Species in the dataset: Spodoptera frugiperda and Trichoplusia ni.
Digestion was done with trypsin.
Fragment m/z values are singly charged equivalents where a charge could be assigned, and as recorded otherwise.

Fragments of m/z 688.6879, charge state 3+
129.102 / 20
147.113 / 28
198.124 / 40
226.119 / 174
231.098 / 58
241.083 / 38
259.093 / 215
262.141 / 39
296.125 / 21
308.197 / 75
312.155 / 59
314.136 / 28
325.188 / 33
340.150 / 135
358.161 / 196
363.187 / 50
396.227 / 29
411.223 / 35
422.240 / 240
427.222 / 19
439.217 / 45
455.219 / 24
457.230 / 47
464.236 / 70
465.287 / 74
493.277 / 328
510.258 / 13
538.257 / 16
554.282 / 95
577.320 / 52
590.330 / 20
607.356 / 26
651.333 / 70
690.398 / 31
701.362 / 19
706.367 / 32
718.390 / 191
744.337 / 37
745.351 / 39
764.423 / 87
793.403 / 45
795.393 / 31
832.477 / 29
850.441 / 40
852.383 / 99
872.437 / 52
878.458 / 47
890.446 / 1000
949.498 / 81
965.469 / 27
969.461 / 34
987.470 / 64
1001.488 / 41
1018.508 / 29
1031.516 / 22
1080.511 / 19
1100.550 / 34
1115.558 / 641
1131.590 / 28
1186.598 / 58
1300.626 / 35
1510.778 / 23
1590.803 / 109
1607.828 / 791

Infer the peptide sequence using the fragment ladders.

Neutral mass 2063.042 Da (precursor m/z 688.6879, 3+).

y series from the C-terminal end, starting value H2O + H+ (19.018):
y1 147.113: +128.095 = K
y2 262.141: +115.028 = D
y3 363.187: +101.046 = T
y4 464.236: +101.049 = T
y5 577.320: +113.084 = L/I
y6 706.367: +129.047 = E
y7 793.403: +87.036 = S
y8 890.446: +97.043 = P
y9 1018.508: +128.062 = Q
y10 1115.558: +97.050 = P
y11 1186.598: +71.040 = A
y12 1300.626: +114.028 = N
y14 1510.778: +210.152 = a gap that could be L/I + P
y15 1607.828: +97.050 = P
Between the last y ion and the whole peptide (MH+): 456.22 = a gap of unknown composition

In the b series, reading runs from the N-terminus and begins at a proton (1.007):
b2 259.093: +258.086 = a gap consistent with E + E
b3 358.161: +99.068 = V
b4 457.230: +99.069 = V
b5 554.282: +97.052 = P
b6 651.333: +97.051 = P
b7 764.423: +113.090 = L/I
b8 878.458: +114.035 = N
b9 949.498: +71.040 = A

Putting the steps together: [gap 258.086]VVPPLNAPQPSELTTDK. This is not a full sequence. L = Leu or Ile.

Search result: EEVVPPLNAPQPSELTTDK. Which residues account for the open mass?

EE accounts for the 258.086 gap (calc. 258.085).
Calculated mass 2063.042 Da; observed 2063.042 Da.

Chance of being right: 0.99
Annotated peaks: 890.446 y8, 1607.828 y15, 1115.558 y10, 493.277 PPLNA internal, 422.240 PPLN internal, 259.093 b2, 358.161 b3, 226.119 PQ internal, 340.150 b3-H2O, 1590.803 y15-NH3, 554.282 b5, 764.423 b7, 949.498 b9, 308.197 PPL internal, 464.236 y4, 651.333 b6, 1186.598 y11, 231.098 a2, 577.320 y5, 872.437 y8-H2O, 363.187 y3, 878.458 b8, 457.230 b4, 439.217 b4-H2O, 793.403 y7, 1001.488 y9-NH3, 198.124 PQ-CO internal, 262.141 y2, 241.083 b2-H2O, 1300.626 y12, 325.188 PLN internal, 706.367 y6, 1018.508 y9, 396.227 PLNA internal, 147.113 y1, 314.136 PSE internal, 1510.778 y14, 296.125 PSE-H2O internal, 129.102 y1-H2O, 590.330 PPLNAP internal, 427.222 PSEL internal